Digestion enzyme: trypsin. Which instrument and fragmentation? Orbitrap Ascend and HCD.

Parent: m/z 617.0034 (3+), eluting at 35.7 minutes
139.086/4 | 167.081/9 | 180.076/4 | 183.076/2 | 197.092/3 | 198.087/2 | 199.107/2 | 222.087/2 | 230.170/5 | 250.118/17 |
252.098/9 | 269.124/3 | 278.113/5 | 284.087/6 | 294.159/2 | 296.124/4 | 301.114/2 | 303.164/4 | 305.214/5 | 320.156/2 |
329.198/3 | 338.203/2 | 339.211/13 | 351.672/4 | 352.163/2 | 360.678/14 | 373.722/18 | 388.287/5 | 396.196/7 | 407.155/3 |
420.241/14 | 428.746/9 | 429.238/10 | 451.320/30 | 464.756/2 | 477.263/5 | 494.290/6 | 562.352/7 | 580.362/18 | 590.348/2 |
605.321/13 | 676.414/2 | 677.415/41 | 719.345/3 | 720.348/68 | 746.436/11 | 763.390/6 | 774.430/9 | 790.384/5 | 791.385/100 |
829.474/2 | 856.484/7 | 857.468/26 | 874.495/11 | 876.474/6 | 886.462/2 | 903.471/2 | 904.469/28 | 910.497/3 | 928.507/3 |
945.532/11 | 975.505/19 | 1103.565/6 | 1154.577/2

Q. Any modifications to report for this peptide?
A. Yes, modified as follows: a TMTpro tag on the N-terminus, dehydration on S9 and a TMTpro tag on K12.

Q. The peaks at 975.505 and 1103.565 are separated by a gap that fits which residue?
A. The match is glutamine (Q): gap 128.060, residue mass 128.059.

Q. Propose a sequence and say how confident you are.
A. (+304.21)-DGQDAIAQS(-18.01)PEK(+304.21)
Certainty: 90%

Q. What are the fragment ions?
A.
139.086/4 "S(-18.01)P-28 internal" | 167.081/9 "S(-18.01)P internal" | 180.076/4 "QS(-18.01)-18 internal" | 183.076/2 "none" | 197.092/3 "none" | 198.087/2 "QS(-18.01) internal" | 199.107/2 "none" | 222.087/2 "none" | 230.170/5 "none" | 250.118/17 "none" |
252.098/9 "none" | 269.124/3 "AQS(-18.01) internal" | 278.113/5 "S(-18.01)PE-18 internal" | 284.087/6 "none" | 294.159/2 "none" | 296.124/4 "S(-18.01)PE internal" | 301.114/2 "GQD internal" | 303.164/4 "none" | 305.214/5 "cleaved tag" | 320.156/2 "none" |
329.198/3 "none" | 338.203/2 "none" | 339.211/13 "y3^2" | 351.672/4 "none" | 352.163/2 "none" | 360.678/14 "none" | 373.722/18 "y4^2" | 388.287/5 "none" | 396.196/7 "none" | 407.155/3 "none" |
420.241/14 "b1" | 428.746/9 "y5-18^2" | 429.238/10 "y5-17^2" | 451.320/30 "y1" | 464.756/2 "y6-17^2" | 477.263/5 "b2" | 494.290/6 "none" | 562.352/7 "y2-18" | 580.362/18 "y2" | 590.348/2 "none" |
605.321/13 "b3" | 676.414/2 "none" | 677.415/41 "y3" | 719.345/3 "none" | 720.348/68 "b4" | 746.436/11 "y4" | 763.390/6 "a5" | 774.430/9 "none" | 790.384/5 "none" | 791.385/100 "b5" |
829.474/2 "none" | 856.484/7 "y5-18" | 857.468/26 "y5-17" | 874.495/11 "y5" | 876.474/6 "a6" | 886.462/2 "b6-18" | 903.471/2 "none" | 904.469/28 "b6" | 910.497/3 "none" | 928.507/3 "y6-17" |
945.532/11 "y6" | 975.505/19 "b7" | 1103.565/6 "b8" | 1154.577/2 "b9-18"

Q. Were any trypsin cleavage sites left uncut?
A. The peptide contains none.